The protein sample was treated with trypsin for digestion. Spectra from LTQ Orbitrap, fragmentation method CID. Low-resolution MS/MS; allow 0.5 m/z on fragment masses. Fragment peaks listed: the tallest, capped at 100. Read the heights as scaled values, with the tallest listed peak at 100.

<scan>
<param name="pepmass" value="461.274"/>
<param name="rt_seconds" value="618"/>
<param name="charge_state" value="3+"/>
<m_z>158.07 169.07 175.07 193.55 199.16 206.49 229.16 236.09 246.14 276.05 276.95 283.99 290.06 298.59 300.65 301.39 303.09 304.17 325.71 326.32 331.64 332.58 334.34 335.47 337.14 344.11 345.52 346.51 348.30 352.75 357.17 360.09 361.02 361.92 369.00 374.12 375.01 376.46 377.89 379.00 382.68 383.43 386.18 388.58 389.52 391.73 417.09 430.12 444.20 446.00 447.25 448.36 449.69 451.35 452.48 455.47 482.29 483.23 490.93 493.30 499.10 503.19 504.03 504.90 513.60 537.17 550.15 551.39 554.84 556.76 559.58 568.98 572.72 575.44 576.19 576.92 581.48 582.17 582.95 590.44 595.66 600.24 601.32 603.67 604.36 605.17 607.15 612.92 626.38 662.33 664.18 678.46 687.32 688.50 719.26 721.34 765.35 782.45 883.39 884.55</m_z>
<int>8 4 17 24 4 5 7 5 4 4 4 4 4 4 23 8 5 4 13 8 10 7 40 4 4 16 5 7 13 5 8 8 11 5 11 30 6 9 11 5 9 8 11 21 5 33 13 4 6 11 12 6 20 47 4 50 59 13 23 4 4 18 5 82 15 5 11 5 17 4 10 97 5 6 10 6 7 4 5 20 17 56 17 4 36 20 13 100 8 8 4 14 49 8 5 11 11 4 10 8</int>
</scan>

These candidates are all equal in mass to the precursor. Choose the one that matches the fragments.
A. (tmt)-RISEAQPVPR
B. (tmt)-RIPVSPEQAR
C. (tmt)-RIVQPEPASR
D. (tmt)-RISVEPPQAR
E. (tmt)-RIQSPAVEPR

It's B: (tmt)-RIPVSPEQAR.

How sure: 99%
Assignments:
* 175.07 = y1
* 246.14 = y2
* 374.12 = y3
* 503.19 = y4
* 600.24 = y5
* 300.65 = y5^2
* 687.32 = y6
* 344.11 = y6^2
* 883.39 = y8
* 386.18 = b1
* 193.55 = b1^2
* 348.30 = b4^2
* 782.45 = b5
* 391.73 = b5^2
* 504.90 = b7^2
* 568.98 = b8^2
* 604.36 = b9^2
* 158.07 = y1-NH3
* 357.17 = y3-NH3
* 482.29 = b2-NH3
* 382.68 = b5-H2O^2
* 455.47 = p-H2O^3
* 375.01 = y3 M+1
* 483.23 = b2-NH3 M+1
* 504.03 = y4 M+1
* 601.32 = y5 M+1
* 688.50 = y6 M+1
* 884.55 = y8 M+1